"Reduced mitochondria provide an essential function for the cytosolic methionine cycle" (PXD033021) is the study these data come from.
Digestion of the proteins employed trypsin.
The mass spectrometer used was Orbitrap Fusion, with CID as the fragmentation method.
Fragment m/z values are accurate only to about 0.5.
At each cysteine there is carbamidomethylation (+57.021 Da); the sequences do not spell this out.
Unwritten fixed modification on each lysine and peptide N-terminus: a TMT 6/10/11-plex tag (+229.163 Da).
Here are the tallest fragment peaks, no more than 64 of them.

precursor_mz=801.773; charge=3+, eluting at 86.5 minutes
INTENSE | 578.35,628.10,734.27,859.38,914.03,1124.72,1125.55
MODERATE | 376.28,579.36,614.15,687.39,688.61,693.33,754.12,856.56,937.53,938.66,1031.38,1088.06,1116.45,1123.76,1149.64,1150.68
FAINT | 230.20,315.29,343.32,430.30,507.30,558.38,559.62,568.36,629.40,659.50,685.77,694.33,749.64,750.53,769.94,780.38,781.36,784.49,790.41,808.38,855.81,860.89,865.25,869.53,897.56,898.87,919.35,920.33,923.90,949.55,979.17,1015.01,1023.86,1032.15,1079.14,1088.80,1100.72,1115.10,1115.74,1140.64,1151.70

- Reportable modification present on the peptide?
  No reportable modification.

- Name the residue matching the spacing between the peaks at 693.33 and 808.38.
  Peak-to-peak difference 115.05; matches aspartate (D), residue mass 115.03.

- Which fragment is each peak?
  734.27: b9²⁺ | 628.10: b7²⁺ | 859.38: y11²⁺ | 578.35: y3 | 937.53: y6 | 687.39: b4 | 1031.38: y14²⁺ | 1149.64: y8 | 693.33: y4 | 1150.68: y8 M+1 | 938.66: y6 M+1 | 754.12: y9²⁺ | 579.36: y3 M+1 | 376.28: y1 | 558.38: b3 | 343.32: b1 | 694.33: y4 M+1 | 897.56: b6 | 784.49: b5 | 430.30: b2 | 507.30: y2 | 790.41: y5-H2O | 315.29: a1 | 808.38: y5 | 869.53: a6

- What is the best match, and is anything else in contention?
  {"LSQEPIKPDEDDAMK": "very high"}

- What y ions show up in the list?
  y1, y2, y3, y4, y5, y6, y8, y9, y11 and y14.